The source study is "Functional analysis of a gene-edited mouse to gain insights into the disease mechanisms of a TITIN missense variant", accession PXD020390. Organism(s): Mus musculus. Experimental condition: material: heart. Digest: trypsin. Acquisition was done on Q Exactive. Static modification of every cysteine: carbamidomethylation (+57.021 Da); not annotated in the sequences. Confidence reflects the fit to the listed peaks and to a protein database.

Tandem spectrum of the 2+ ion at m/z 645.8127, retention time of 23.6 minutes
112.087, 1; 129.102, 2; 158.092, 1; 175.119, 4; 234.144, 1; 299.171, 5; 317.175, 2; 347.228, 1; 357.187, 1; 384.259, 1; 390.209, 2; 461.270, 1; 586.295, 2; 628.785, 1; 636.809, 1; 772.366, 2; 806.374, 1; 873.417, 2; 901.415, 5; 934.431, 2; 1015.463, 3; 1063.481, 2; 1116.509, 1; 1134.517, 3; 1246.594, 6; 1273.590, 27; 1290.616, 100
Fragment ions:
175.119 → y1
390.209 → y3
806.374 → y6
934.431 → y7
1063.481 → y8
1134.517 → y9
357.187 → b3
586.295 → b5
772.366 → b6
901.415 → b7
1015.463 → b8
1116.509 → b9
158.092 → y1-NH3
873.417 → a7
636.809 → p-H2O^2+
1290.616 → p
112.087 → immonium R-NH3
Best candidate: RAEQTWENTR
Estimated probability: 99%
Molecular formula: C53H83N19O19; Calculated mass: 1289.6113 Da; Error: -0.3 ppm; Explained intensity: 74%; Cleavages seen: 9 of 9; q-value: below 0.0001; Protein: Isoform 3 of Titin (Ttn, A2ASS6-3); Position in protein: 3571-3580; Measured neutral mass: 1289.611 Da; Residues whose order the peaks leave open: none